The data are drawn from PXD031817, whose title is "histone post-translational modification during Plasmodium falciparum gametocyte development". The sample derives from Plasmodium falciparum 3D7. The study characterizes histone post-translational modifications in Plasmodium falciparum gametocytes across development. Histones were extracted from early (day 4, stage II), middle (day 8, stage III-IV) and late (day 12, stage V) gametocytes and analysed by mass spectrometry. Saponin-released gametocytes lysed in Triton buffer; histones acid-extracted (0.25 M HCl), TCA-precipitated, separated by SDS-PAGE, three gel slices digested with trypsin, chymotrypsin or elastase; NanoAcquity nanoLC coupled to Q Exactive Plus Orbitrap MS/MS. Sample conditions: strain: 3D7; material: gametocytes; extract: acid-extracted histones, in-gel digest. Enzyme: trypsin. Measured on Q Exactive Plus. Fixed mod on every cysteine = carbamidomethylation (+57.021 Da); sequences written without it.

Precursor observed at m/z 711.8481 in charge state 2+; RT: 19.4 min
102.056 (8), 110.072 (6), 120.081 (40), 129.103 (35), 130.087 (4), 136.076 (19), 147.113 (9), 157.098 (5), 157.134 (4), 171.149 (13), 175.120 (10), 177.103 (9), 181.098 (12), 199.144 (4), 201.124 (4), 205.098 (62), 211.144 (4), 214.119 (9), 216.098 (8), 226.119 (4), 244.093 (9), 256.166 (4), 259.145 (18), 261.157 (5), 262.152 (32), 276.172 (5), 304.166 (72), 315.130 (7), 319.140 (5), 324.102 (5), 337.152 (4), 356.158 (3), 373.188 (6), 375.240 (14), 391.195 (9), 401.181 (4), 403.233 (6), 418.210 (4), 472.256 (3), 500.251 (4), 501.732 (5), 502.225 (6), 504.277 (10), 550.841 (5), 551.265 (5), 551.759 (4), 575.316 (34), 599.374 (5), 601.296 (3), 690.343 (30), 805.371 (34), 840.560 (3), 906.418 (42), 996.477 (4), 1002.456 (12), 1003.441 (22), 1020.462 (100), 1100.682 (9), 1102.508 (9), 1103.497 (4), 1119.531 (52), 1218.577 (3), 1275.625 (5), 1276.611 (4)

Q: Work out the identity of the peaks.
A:
102.056  E immonium
120.081  F immonium
129.103  internal GV-CO
157.098  internal GV
171.149  internal VV-CO
175.120  y1
177.103  a2
199.144  internal VV
205.098  b2
214.119  internal VN
216.098  internal NT
256.166  internal GVV
262.152  y2
276.172  a3
304.166  b3
375.240  a4
391.195  y3
403.233  b4
500.251  b5-NH3
501.732  y9-H2O++
502.225  y9-NH3++
504.277  y4
551.265  y10-H2O++
551.759  y10-NH3++
575.316  y5
601.296  b6-NH3
690.343  y6
805.371  y7
906.418  y8
1002.456  y9-H2O
1003.441  y9-NH3
1020.462  y9
1102.508  y10-NH3
1119.531  y10
1275.625  y12

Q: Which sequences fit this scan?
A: FGVVNTDDALESR
Confidence: almost certain